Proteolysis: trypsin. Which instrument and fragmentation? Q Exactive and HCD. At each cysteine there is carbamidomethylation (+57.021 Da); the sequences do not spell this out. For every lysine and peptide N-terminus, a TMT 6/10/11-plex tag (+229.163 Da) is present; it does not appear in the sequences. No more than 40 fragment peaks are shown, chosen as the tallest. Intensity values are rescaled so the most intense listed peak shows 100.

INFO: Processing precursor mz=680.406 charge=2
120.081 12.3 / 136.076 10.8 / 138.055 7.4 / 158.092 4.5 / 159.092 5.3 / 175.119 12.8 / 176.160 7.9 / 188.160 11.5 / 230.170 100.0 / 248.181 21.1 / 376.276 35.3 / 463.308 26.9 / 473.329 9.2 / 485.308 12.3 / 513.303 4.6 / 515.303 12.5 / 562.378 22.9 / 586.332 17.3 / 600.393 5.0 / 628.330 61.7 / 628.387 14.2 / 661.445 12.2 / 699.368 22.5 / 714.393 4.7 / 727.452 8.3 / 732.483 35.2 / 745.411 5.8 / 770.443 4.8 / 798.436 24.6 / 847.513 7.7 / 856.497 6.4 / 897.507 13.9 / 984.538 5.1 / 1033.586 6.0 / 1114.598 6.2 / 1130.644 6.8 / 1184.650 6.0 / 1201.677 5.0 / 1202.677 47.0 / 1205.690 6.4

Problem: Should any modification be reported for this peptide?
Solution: Negative.

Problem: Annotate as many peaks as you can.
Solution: {"y(1)+": 376.276, "y(2)+": 463.308, "y(3)+": 562.378, "y(4)+": 661.445, "y(5)+": 732.483, "y(6)+": 847.513, "y(7)+": 1033.586, "b(2)+": 513.303, "b(3)+": 628.330, "b(4)+": 699.368, "b(5)+": 798.436, "b(6)+": 897.507, "b(7)+": 984.538, "a(2)+": 485.308, "a(5)+": 770.443, "imm W": 159.092, "tag ion": 230.170}

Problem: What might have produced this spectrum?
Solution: {"PWDAVVSK": "99%"}

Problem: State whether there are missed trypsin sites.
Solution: The peptide contains none.

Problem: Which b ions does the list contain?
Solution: b2, b3, b4, b5, b6 and b7.

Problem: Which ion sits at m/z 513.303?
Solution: The signal at m/z 513.303 corresponds to b(2)+, namely the first 2 residues (PW), charge 1+.

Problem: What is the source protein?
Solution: Sodium-dependent phosphate transport protein 2B (SLC34A2, O95436), residues 602 to 609.